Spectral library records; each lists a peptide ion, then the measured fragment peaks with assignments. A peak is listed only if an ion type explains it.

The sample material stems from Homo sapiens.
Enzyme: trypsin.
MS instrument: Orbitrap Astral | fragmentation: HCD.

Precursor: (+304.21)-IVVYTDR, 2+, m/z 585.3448
112.087 9 immonium R-17
136.075 21 immonium Y
157.108 3 y1-18
158.092 9 y1-17
175.119 100 y1
217.082 4 internal-TD
265.118 4 internal-YT
273.119 9 y2-17
290.145 6 y2
305.214 9 cleaved tag
374.167 11 y3-17
390.303 11 a1
391.192 6 y3
418.297 28 b1
517.367 34 b2
537.228 5 y4-17
554.257 9 y4
576.337 3 parent-18^2+
616.435 34 b3
636.301 3 y5-17
653.325 9 y5
751.507 3 a4
752.395 20 y6
779.499 11 b4
880.546 4 b5
995.571 7 b6
Estimated confidence: 99%

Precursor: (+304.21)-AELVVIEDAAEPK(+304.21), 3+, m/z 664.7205
305.213 38 cleaved tag
451.317 17 y1
505.293 20 b2
548.375 74 y2
618.384 49 b3
717.448 95 b4
748.453 21 y4
816.516 100 b5
929.595 19 b6
Estimated confidence: 99%

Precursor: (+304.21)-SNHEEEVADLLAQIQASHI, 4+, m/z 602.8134
110.071 36 immonium H
269.159 31 y2
356.194 34 y3
386.696 33 b4^2+
507.226 18 b6-17^2+
515.743 72 b6^2+
565.276 34 b7^2+
600.790 44 b8^2+
658.304 100 b9^2+
668.369 18 y6
714.854 26 b10^2+
Estimated confidence: 99%

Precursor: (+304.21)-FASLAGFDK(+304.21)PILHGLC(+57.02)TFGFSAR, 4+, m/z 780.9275
110.071 94 immonium H
175.120 31 y1
452.280 30 b1
523.321 34 b2
610.347 23 b3
688.402 83 b14^3+
705.421 28 b4-18
723.446 23 b4
773.445 62 b9^2+
878.510 100 b11^2+
945.422 44 y8
1058.502 28 y9
1115.522 30 y10
1252.592 63 y11
1365.677 23 y12
Estimated confidence: 99%